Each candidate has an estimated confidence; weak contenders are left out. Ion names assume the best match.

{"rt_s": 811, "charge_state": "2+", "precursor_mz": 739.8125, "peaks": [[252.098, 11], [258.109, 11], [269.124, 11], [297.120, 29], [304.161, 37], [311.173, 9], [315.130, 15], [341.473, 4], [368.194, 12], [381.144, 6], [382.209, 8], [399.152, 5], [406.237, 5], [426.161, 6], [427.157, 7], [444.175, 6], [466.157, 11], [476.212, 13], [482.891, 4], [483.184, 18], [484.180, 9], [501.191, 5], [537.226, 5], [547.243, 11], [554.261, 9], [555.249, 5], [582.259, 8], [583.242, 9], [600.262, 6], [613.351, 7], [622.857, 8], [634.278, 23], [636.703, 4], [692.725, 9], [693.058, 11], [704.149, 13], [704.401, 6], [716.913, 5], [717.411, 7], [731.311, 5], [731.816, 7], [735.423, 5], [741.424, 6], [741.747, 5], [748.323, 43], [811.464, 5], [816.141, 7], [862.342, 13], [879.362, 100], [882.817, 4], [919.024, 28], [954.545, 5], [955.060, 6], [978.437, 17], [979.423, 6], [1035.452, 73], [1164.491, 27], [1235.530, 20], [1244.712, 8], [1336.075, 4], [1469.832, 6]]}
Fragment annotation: 879.362 [y8], 1035.452 [y10], 748.323 [y7], 304.161 [y2], 297.120 [b3-H2O], 1164.491 [y11], 634.278 [y6], 1235.530 [y12], 483.184 [b5-H2O], 978.437 [y9], 315.130 [b3], 476.212 [y4], 862.342 [y8-NH3], 258.109 [AEG internal], 547.243 [y5], 583.242 [b6-NH3], 582.259 [b6-H2O], 444.175 [b4], 426.161 [b4-H2O], 600.262 [b6], 731.311 [b7], 501.191 [b5]
Proposed peptide: ENAEGVMNSAGDER (almost certain, 99%)
Modified residues: none; Elemental formula: C56H91N19O26S; Calculated monoisotopic mass: 1477.6103 Da; Error: +0.1 ppm; Cleavages seen: 10 of 13; Taxon: Myxococcus xanthus; Neutral mass: 1477.610 Da; Order taken from the database: E1-N2, G11-D12, E13-R14

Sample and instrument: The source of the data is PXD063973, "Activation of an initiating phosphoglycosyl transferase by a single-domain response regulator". The sample was prepared from Myxococcus xanthus DK 1622. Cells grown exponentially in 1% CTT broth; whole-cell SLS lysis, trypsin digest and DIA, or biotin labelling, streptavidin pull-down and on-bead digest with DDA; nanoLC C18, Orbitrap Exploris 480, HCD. Conditions of this sample: strain: DK1622 background; material: cells. Enzymatic digestion was performed using trypsin. Precursors were fragmented using HCD; instrument: Orbitrap Exploris 480.